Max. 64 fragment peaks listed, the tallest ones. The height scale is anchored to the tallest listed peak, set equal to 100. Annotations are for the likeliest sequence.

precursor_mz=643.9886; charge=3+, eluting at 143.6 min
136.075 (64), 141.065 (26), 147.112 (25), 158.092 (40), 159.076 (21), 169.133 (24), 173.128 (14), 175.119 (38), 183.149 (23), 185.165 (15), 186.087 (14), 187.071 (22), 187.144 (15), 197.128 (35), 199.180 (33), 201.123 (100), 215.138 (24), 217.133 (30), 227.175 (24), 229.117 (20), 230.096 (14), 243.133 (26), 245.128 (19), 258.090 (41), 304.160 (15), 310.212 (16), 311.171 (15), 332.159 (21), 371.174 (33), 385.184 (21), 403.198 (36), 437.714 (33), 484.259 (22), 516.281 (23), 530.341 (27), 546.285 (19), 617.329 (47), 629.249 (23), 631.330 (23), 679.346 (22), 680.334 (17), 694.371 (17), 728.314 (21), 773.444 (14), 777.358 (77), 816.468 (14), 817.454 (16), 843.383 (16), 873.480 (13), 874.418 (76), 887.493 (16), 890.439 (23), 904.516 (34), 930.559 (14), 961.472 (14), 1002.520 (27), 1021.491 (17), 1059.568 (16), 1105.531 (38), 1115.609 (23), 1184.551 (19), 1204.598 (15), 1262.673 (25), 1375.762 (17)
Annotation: 175.119 (y1 +R), 304.160 (y2 +Q[Deamidated]), 546.285 (y4 +LE), 617.329 (y5 +A), 777.358 (y6 +C[Carbamidomethyl]), 890.439 (y7 +L), 961.472 (y8 +A), 1105.531 (y10 +GS), 1204.598 (y11 +V), 187.071 (b2 +GE), 158.092 (y1-NH3), 159.076 (a2), 310.212 (internal PVI)
Best candidate: GEETPVIVGSALC[Carbamidomethyl]ALEQ[Deamidated]R
Reliability: very strong, 99%
Not ruled out: none in contention
Calculated mass: 1928.9513 Da; Mass error: -3.8 ppm; Intensity explained: 23%; Bond coverage: 10 of 17; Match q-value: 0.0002; Source protein: Elongation factor Tu, mitochondrial (Tufm, Q8BFR5); Protein positions: 210-227; Taxon: Mus musculus; Order not fixed by the main ion series: G1-E2, E3-I7, G9-S10, L15-E16

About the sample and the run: Source organism: Mus musculus. Sample conditions: genotype: wild type. Proteins were proteolysed with trypsin. Instrument: Q Exactive Plus (fragmentation by HCD).